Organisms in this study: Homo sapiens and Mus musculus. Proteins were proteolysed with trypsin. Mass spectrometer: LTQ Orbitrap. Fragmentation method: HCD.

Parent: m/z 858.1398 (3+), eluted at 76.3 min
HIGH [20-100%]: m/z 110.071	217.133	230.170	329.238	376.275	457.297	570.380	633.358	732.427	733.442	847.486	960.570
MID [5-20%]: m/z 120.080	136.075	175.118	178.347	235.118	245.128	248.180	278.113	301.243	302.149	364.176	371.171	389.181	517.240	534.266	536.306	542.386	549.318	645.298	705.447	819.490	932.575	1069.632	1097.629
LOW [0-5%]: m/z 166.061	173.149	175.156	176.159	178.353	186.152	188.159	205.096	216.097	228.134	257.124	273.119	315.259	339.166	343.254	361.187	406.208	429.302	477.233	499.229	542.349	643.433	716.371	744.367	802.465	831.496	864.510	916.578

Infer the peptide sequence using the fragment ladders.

The precursor m/z of 858.1398 at charge 3+ translates to a neutral mass of 2571.398 Da.

y ladder (C-terminus first), start = water + proton (19.018):
y1 376.275: +357.257 = K(+229.16)
y2 536.306: +160.031 = C(+57.02)
y3 633.358: +97.052 = P
y4 732.427: +99.069 = V
y5 831.496: +99.069 = V
Final y -> MH+: 1740.91 = a stretch that the mass alone does not identify

Start at 1.007 (a proton) and follow the b series from the N-terminus:
b1 329.238: +328.231 = V with the terminal +229.16
b2 457.297: +128.059 = Q
b3 570.380: +113.083 = L/I
b4 733.442: +163.062 = Y
b5 847.486: +114.044 = N
b6 960.570: +113.084 = L/I
b7 1097.629: +137.059 = H

From b 1097.629, y 831.496 and the neutral mass: 644.29 = a stretch that the mass alone does not identify

The steps fix [TMT6plex]-VQLYNLH{644.29}VVPC[Carbamidomethyl]K[TMT6plex], where a mass stands for residues that they leave open. Leu and Ile weigh the same, so both are written L.

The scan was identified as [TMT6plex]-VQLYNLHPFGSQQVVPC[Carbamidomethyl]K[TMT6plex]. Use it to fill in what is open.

644.29 = PFGSQQ (calculated 644.292)
Total: 2571.404 Da calculated, 2571.398 Da from the precursor.

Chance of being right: 0.99
Peak identities:
110.071	H immonium
120.080	F immonium
136.075	Y immonium
205.096	FG internal
216.097	SQ internal
217.133	PF-CO internal
228.134	NL internal
230.170	whole tag
235.118	HP internal
245.128	PF internal
257.124	QQ internal
273.119	GSQ internal
278.113	YN internal
301.243	a1
302.149	PFG internal
329.238	b1
376.275	y1
389.181	PFGS internal
429.302	a2
457.297	b2
517.240	PFGSQ internal
536.306	y2
542.386	a3
549.318	b7++
570.380	b3
633.358	y3
645.298	PFGSQQ internal
705.447	a4
732.427	y4
733.442	b4
819.490	a5
831.496	y5
847.486	b5
932.575	a6
960.570	b6
1069.632	a7
1097.629	b7